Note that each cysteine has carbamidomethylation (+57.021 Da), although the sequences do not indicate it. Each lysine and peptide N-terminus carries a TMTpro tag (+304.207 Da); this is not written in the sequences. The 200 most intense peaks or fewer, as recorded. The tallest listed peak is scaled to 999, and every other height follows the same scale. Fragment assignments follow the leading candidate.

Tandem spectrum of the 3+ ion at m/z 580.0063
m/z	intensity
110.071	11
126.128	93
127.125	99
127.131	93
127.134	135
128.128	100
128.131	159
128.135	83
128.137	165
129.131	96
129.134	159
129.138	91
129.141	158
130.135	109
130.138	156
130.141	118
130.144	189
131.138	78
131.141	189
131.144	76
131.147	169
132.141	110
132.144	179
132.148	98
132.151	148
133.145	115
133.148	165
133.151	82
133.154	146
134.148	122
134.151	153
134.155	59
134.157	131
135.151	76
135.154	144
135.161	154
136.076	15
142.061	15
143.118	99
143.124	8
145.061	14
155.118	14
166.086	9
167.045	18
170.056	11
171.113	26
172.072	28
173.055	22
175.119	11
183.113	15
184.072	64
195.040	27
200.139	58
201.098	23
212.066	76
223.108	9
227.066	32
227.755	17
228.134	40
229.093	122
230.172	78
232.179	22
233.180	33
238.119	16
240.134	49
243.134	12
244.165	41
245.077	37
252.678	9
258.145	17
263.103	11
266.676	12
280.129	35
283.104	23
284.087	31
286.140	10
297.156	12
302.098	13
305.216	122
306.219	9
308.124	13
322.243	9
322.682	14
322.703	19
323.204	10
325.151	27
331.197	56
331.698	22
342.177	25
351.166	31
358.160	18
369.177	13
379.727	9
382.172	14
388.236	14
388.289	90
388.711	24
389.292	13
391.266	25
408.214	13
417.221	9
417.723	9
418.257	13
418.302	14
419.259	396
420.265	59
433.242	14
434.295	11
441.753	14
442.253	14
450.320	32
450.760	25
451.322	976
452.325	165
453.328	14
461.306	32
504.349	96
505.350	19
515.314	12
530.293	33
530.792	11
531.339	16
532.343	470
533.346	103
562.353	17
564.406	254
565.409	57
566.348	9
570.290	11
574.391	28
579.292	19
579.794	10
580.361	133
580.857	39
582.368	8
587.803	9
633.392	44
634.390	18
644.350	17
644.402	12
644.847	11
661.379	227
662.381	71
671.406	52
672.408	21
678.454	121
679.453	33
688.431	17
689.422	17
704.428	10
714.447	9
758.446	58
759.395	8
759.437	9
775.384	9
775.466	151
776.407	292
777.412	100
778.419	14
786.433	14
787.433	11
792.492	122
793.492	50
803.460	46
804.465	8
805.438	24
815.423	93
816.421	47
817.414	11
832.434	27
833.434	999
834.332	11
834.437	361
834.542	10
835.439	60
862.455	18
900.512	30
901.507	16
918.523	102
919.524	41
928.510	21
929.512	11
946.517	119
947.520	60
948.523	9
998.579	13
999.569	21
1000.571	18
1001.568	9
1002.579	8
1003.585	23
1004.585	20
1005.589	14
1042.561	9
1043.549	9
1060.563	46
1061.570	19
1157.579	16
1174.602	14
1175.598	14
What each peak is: y1 = 451.322; y2 = 564.406; y3 = 678.454; y4 = 792.492; b1 = 419.259; b2 = 532.343; b3 = 661.379; b4 = 776.407; b5 = 833.434; b6 = 946.517; b7 = 1060.563; b8 = 1174.602; y1-NH3 = 434.295; y4-NH3 = 775.466; y4-NH3²⁺ = 388.236; b2-NH3 = 515.314; b4-NH3 = 759.395; b5-H2O = 815.423; b6-H2O = 928.510; b7-H2O = 1042.561; b8-NH3 = 1157.579; a1 = 391.266; a2 = 504.349; a3 = 633.392; a5 = 805.438; a6 = 918.523; internal GI-CO = 143.118; internal DG-CO = 145.061; internal GI = 171.113; internal DG = 173.055; internal IN-CO = 200.139; internal NN-CO = 201.098; internal ED-H2O = 227.066; internal IN = 228.134; internal NN = 229.093; internal LE = 243.134; internal ED = 245.077; internal EDG-H2O = 284.087; internal DGI = 286.140; internal EDG = 302.098; internal INN = 342.177; internal LED = 358.160; whole tag = 305.216; reporter ion = 126.128; reporter ion = 127.125; reporter ion = 127.131; reporter ion = 127.134; reporter ion = 128.128; reporter ion = 128.131; reporter ion = 128.135; reporter ion = 128.137; reporter ion = 129.131; reporter ion = 129.134; reporter ion = 129.138; reporter ion = 129.141; reporter ion = 130.135; reporter ion = 130.138; reporter ion = 130.141; reporter ion = 130.144; reporter ion = 131.138; reporter ion = 131.141; reporter ion = 131.144; reporter ion = 131.147; reporter ion = 132.141; reporter ion = 132.144; reporter ion = 132.148; reporter ion = 132.151; reporter ion = 133.145; reporter ion = 133.148; reporter ion = 133.151; reporter ion = 133.154; reporter ion = 134.148; reporter ion = 134.151; reporter ion = 134.155; reporter ion = 134.157; reporter ion = 135.151; reporter ion = 135.154; reporter ion = 135.161; whole tag 13C = 306.219; b1 13C = 420.265; y1 13C = 452.325; y1 13C2 = 453.328; a2 13C = 505.350; b2 13C = 533.346; y2 13C = 565.409; a3 13C = 634.390; b3 13C = 662.381; y3 13C = 679.453; b4 13C = 777.412; b4 13C2 = 778.419; y4 13C = 793.492; b5-H2O 13C = 816.421; b5 13C = 834.437; b5 13C2 = 835.439; a6 13C = 919.524; b6-H2O 13C = 929.512; b6 13C = 947.520; b6 13C2 = 948.523; b7 13C = 1061.570; b8 13C = 1175.598
Shortlist: {"NLEDGINNLK": 0.99}
Modifications: only the fixed ones; Cleavages seen: 9 of 9; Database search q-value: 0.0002; From protein: Nesprin-2 (SYNE2, Q8WXH0); Organism: Homo sapiens; Measured neutral mass: 1736.997 Da; Residues the ladder does not order: none

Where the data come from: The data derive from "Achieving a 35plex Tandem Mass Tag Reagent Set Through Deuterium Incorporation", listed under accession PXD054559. Sample from Homo sapiens. The sample: material: cells. Peptides were generated by digestion with trypsin. For these spectra the fragmentation method was HCD.